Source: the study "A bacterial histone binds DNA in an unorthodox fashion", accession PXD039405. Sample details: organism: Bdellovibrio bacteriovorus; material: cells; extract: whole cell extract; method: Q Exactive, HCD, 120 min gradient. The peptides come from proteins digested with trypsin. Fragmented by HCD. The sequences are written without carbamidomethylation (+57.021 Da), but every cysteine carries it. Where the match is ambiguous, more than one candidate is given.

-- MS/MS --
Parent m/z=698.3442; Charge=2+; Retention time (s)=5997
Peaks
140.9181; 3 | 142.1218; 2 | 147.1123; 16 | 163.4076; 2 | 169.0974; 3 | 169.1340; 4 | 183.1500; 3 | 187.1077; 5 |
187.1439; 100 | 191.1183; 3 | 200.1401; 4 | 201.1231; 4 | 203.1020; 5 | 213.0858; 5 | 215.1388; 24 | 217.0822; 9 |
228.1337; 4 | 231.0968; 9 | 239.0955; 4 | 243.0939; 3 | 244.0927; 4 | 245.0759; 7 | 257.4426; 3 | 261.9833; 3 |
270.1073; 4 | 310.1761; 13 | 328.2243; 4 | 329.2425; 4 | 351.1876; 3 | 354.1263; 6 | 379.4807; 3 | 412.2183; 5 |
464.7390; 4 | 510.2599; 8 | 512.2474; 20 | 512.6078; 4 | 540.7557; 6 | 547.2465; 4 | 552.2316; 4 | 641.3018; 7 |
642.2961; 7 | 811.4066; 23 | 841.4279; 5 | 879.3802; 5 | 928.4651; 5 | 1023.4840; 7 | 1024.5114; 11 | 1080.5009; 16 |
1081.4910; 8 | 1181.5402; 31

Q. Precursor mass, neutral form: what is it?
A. 1394.674 Da, calculated as (m/z − 1.00728) × 2.

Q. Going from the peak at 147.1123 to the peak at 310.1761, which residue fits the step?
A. It works out to 163.0638, which fits tyrosine (Y) (residue mass 163.0633).

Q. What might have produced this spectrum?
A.
  TITGPN[Deamidated]GLMAEYK, probability 98%

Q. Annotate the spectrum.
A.
| m/z | ion |
|---|---|
| 147.1123 | y1 |
| 187.1439 | a2 |
| 213.0858 | int. PN[Deamidated] |
| 215.1388 | b2 |
| 270.1073 | int. GPN[Deamidated] |
| 310.1761 | y2 |
| 510.2599 | y4 |
| 512.2474 | y9++ |
| 540.7557 | y10++ |
| 641.3018 | y5 |
| 811.4066 | y7 |
| 1023.4840 | y9 |
| 1080.5009 | y10 |
| 1181.5402 | y11 |